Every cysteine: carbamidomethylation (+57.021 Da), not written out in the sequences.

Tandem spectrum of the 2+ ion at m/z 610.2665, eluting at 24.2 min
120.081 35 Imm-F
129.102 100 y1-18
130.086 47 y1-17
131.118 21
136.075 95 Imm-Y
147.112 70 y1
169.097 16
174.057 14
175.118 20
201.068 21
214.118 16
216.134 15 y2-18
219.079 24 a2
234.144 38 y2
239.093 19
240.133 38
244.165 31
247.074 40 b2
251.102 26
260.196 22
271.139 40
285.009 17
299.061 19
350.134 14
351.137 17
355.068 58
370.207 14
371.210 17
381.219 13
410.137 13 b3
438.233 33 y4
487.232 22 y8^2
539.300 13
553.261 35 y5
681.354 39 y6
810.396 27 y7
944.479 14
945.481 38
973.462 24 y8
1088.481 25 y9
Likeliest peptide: MDYEKN(deam)GFSK (near certain)
Modified residues: deamidation on N6
Calculated mass: 1218.5227 Da
Explained intensity: 57%
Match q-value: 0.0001
Protein's organism: Mus musculus
Neutral mass: 1218.518 Da
Residues the ladder does not order: G7-F8

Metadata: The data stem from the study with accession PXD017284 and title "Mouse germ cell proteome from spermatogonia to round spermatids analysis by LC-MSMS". This sample is of Mus musculus origin. The sample: material: male germ cells; fraction: fraction 1. Cleaved with trypsin. Instrument used: Q Exactive HF. Fragmentation used: HCD.